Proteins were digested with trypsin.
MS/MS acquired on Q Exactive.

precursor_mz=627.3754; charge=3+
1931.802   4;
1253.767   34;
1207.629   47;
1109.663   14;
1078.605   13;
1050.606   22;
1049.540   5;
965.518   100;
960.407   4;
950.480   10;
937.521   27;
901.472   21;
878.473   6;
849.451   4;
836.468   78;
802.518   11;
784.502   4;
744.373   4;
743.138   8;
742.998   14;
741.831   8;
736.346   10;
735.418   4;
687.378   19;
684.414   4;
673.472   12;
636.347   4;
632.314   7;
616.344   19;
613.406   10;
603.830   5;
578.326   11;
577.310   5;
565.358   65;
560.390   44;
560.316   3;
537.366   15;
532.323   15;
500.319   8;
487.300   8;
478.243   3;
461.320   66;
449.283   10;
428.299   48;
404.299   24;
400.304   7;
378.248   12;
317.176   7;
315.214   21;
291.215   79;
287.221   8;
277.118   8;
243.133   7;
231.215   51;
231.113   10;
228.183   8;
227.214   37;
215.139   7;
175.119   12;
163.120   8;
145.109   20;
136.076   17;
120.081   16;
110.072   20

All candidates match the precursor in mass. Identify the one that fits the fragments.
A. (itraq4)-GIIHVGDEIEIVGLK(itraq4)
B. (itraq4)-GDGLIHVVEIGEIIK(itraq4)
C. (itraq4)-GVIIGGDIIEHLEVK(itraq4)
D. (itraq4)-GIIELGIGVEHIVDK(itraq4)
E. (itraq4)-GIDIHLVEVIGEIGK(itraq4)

Answer: A, (itraq4)-GIIHVGDEIEIVGLK(itraq4). The b and y ions that match come to 13 for A, 3 for B, 1 for C, 3 for D and 3 for E.

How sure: 99%
Fragment ions: y1 291.22, y2 404.30, y3 461.32, y4 560.39, y5 673.47, y6 802.52, b2 315.21, b3 428.30, b4 565.36, b7 836.47, b8 965.52, b9 1078.61, b10 1207.63, y6-H2O 784.50, a2 287.22, a3 400.30, a4 537.37, a8 937.52, a9 1050.61, int EI-CO 215.14, int EI 243.13, immonium H 110.07, cleaved tag 145.11